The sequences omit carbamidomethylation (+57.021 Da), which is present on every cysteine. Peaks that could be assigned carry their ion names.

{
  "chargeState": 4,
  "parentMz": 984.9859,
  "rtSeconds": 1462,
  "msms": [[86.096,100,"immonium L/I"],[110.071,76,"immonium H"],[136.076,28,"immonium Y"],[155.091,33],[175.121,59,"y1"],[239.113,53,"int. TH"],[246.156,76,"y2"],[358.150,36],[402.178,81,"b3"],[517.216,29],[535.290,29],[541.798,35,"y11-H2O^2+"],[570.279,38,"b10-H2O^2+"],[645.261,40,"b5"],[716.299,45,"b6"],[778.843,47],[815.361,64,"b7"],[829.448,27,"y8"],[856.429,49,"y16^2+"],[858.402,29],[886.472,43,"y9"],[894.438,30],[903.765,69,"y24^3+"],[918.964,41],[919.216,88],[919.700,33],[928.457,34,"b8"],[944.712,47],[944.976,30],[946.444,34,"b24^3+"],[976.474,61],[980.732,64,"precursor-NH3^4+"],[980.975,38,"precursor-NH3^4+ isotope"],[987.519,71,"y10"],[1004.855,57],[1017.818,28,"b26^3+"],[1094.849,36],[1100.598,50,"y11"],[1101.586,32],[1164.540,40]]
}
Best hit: YTHNEAVITQAEVEEVHQFTPFHEITGGNAIVEAR (probable)
Mods: none
Formula: C174H262N48O57
Calculated mass: 3935.9078 Da
Precursor mass error: +1.7 ppm
Cleavages seen: 13 of 34
Order not fixed by the main ion series: Y1-H3, N4-E5, T9-A11, E12-F19, T20-E24, G28-E33

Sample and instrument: The sample was digested using trypsin. The data were collected using CID fragmentation.